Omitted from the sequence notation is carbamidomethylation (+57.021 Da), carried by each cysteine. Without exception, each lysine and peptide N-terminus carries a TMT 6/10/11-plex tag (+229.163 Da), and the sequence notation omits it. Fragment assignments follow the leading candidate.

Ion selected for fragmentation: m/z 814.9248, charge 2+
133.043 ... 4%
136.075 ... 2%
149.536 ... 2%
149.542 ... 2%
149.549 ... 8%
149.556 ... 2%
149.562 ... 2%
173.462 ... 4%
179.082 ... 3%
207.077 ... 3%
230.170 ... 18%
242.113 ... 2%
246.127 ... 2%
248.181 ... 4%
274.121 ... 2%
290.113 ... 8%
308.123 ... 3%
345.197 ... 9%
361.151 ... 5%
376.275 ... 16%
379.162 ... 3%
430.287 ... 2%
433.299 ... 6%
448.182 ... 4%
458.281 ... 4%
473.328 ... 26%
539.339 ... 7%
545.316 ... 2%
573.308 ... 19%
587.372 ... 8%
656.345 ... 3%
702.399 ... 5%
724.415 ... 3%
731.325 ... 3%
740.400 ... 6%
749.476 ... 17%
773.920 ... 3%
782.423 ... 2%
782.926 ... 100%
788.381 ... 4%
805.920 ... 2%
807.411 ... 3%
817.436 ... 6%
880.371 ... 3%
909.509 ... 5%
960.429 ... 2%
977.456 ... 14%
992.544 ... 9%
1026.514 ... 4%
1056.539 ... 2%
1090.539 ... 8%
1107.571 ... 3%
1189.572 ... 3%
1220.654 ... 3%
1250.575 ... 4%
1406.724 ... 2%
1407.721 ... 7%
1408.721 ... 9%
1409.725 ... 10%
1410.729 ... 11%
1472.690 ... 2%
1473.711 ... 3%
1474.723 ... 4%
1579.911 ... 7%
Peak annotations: 376.275: y1 +K, 539.339: y2 +Y, 749.476: y4 +PL, 909.509: y5 +C, 1056.539: y6 +M[+15.9949], 345.197: b1 +D, 458.281: b2 +L, 573.308: b3 +D, 880.371: b5 +M[+15.9949]C, 992.544: y6-CH4SO, 1107.571: y7-CH4SO, 1220.654: y8-CH4SO, 656.345: b4-CH4SO, 1026.514: b7-CH4SO, 1189.572: b8-CH4SO, 430.287: a2, 545.316: a3, 782.926: parent-CH4SO^2, 805.920: parent-H2O^2, 133.043: C(cam) immonium, 136.075: Y immonium, 230.170: intact tag
Peptide candidates:
- DLDM[+15.9949]CPLYK (prob. 99%)
Modified residues: oxidation on M4
Chemical formula: C66[13C]8H119N13[15N]2O21S2
Precursor mass error: -0.3 ppm
Intensity explained: 52%
Bonds covered: 7 of 8
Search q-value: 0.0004
From protein: Inactive serine protease 54 (PRSS54, Q6PEW0)
Organism: Homo sapiens
Precursor neutral mass: 1627.835 Da

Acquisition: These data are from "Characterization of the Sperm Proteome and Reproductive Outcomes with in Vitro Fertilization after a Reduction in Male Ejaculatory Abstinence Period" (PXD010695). Taxon: Homo sapiens. The sample: material: sperm from semen; clinical group: normal. Protein cleavage by trypsin. Fragmentation by HCD; spectra measured on Orbitrap Fusion.